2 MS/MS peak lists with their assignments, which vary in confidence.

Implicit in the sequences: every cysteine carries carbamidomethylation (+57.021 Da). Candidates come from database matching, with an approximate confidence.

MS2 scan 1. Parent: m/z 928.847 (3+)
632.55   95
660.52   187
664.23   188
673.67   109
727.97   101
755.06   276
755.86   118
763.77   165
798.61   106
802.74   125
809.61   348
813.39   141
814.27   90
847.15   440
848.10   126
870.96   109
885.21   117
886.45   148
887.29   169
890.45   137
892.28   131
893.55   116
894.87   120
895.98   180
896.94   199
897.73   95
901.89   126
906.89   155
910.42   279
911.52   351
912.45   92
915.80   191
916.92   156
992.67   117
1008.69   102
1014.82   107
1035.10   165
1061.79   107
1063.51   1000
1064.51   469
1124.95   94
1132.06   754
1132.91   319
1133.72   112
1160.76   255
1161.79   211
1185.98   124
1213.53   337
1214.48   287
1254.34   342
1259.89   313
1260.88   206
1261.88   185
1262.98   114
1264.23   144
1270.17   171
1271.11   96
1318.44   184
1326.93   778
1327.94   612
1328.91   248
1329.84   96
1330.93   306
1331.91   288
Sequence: VFIYHGSSLGVVAKPSQVLEGEAVGIK (prob. 99%)
Theoretical neutral mass: 2783.5222 Da; Bond coverage: 13 of 26
Labelled peaks:
632.55   95 (?)
660.52   187 (b5)
664.23   188 (y13^2)
673.67   109 (y7)
727.97   101 (?)
755.06   276 (?)
755.86   118 (?)
763.77   165 (y15^2)
798.61   106 (?)
802.74   125 (y8)
809.61   348 (?)
813.39   141 (y16^2 or b16-H2O^2)
814.27   90 (?)
847.15   440 (y25^3)
848.10   126 (?)
870.96   109 (?)
885.21   117 (?)
886.45   148 (b17^2)
887.29   169 (?)
890.45   137 (?)
892.28   131 (?)
893.55   116 (?)
894.87   120 (?)
895.98   180 (?)
896.94   199 (?)
897.73   95 (?)
901.89   126 (?)
906.89   155 (?)
910.42   279 (?)
911.52   351 (?)
912.45   92 (?)
915.80   191 (y9)
916.92   156 (?)
992.67   117 (?)
1008.69   102 (?)
1014.82   107 (y10)
1035.10   165 (?)
1061.79   107 (b10)
1063.51   1000 (y22^2)
1064.51   469 (?)
1124.95   94 (?)
1132.06   754 (y23^2)
1132.91   319 (?)
1133.72   112 (?)
1160.76   255 (b11)
1161.79   211 (b11 M+1)
1185.98   124 (?)
1213.53   337 (y24^2)
1214.48   287 (?)
1254.34   342 (b25-H2O^2)
1259.89   313 (b12)
1260.88   206 (b12 M+1)
1261.88   185 (?)
1262.98   114 (?)
1264.23   144 (?)
1270.17   171 (y25^2)
1271.11   96 (?)
1318.44   184 (?)
1326.93   778 (y13)
1327.94   612 (y13 M+1)
1328.91   248 (?)
1329.84   96 (?)
1330.93   306 (b13)
1331.91   288 (b13 M+1)

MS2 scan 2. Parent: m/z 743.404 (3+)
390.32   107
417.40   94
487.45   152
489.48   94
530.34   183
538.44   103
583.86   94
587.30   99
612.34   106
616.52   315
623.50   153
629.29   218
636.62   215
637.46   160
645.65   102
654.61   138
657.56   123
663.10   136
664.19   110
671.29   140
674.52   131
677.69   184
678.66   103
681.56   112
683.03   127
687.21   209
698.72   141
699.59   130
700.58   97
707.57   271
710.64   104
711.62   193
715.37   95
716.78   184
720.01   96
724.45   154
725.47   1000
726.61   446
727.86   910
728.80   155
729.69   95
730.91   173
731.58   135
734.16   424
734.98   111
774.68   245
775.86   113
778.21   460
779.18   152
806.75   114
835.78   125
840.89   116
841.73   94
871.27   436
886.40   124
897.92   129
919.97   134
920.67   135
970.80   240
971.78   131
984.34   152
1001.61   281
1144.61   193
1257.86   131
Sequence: AATSRLRSQVQALDDEVGALK (prob. 45%)
Labelled peaks:
390.32   107 (?)
417.40   94 (?)
487.45   152 (y5 or b5)
489.48   94 (?)
530.34   183 (?)
538.44   103 (?)
583.86   94 (?)
587.30   99 (?)
612.34   106 (?)
616.52   315 (y6)
623.50   153 (?)
629.29   218 (y12^2)
636.62   215 (?)
637.46   160 (?)
645.65   102 (?)
654.61   138 (?)
657.56   123 (?)
663.10   136 (?)
664.19   110 (?)
671.29   140 (?)
674.52   131 (?)
677.69   184 (?)
678.66   103 (?)
681.56   112 (?)
683.03   127 (?)
687.21   209 (?)
698.72   141 (?)
699.59   130 (?)
700.58   97 (?)
707.57   271 (?)
710.64   104 (?)
711.62   193 (?)
715.37   95 (?)
716.78   184 (?)
720.01   96 (?)
724.45   154 (?)
725.47   1000 (?)
726.61   446 (?)
727.86   910 (y14-H2O^2)
728.80   155 (?)
729.69   95 (?)
730.91   173 (?)
731.58   135 (y7)
734.16   424 (?)
734.98   111 (?)
774.68   245 (?)
775.86   113 (?)
778.21   460 (?)
779.18   152 (?)
806.75   114 (?)
835.78   125 (?)
840.89   116 (?)
841.73   94 (?)
871.27   436 (b16^2 or y16^2)
886.40   124 (?)
897.92   129 (?)
919.97   134 (?)
920.67   135 (?)
970.80   240 (?)
971.78   131 (?)
984.34   152 (?)
1001.61   281 (?)
1144.61   193 (?)
1257.86   131 (y12)

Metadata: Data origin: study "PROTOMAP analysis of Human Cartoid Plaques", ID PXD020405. The sample was taken from Homo sapiens. The study compares the proteome of ruptured (ulcerated) regions of human carotid atherosclerotic plaques with stable plaque tissue from the same specimens, using the PROTOMAP approach. Digested with trypsin. Fragmented using CID. Fragment masses are of low resolution, good to about 0.5 m/z.